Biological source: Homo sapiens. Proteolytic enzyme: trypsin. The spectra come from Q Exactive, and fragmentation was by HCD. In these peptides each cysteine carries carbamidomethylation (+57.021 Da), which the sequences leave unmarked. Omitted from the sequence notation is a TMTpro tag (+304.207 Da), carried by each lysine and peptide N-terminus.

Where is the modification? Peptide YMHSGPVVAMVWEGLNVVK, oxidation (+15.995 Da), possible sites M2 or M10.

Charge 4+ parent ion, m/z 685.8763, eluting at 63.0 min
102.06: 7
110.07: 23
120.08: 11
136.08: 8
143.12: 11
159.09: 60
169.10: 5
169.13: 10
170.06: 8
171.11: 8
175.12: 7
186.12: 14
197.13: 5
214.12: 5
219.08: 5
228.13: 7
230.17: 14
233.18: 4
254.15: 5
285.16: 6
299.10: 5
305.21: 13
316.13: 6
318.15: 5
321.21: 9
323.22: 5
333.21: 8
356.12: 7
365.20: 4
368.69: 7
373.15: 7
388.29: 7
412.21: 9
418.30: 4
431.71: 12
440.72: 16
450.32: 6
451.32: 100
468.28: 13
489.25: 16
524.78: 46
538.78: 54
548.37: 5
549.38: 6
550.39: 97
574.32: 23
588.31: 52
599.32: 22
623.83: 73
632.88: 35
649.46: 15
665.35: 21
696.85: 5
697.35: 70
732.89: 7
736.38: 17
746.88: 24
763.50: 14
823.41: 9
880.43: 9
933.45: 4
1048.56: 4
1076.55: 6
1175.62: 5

The modification must be on M10, not on M2, to fit b7(2+) at 538.78, b8(2+) at 588.31 and b9(2+) at 623.83. With the modification at M10, the peptide reads YMHSGPVVAM(ox)VWEGLNVVK.

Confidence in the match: almost certain
Annotation:
mz,ion
451.32,y1
550.39,y2
649.46,y3
763.50,y4
468.28,b1
599.32,b2
736.38,b3
368.69,b3(2+)
823.41,b4
412.21,b4(2+)
880.43,b5
440.72,b5(2+)
489.25,b6(2+)
1076.55,b7
538.78,b7(2+)
1175.62,b8
588.31,b8(2+)
623.83,b9(2+)
697.35,b10(2+)
746.88,b11(2+)
431.71,b5-H2O(2+)
1048.56,a7
143.12,internal VA-CO
169.13,internal PV-CO
171.11,internal VA
186.12,internal NV-CO
197.13,internal PV
214.12,internal NV
219.08,internal AM(ox)
228.13,internal LN
254.15,internal GPV
285.16,internal GLN
316.13,internal WE
318.15,internal VAM(ox)
373.15,internal WEG
102.06,immonium E
110.07,immonium H
136.08,immonium Y
159.09,immonium W
305.21,tag ion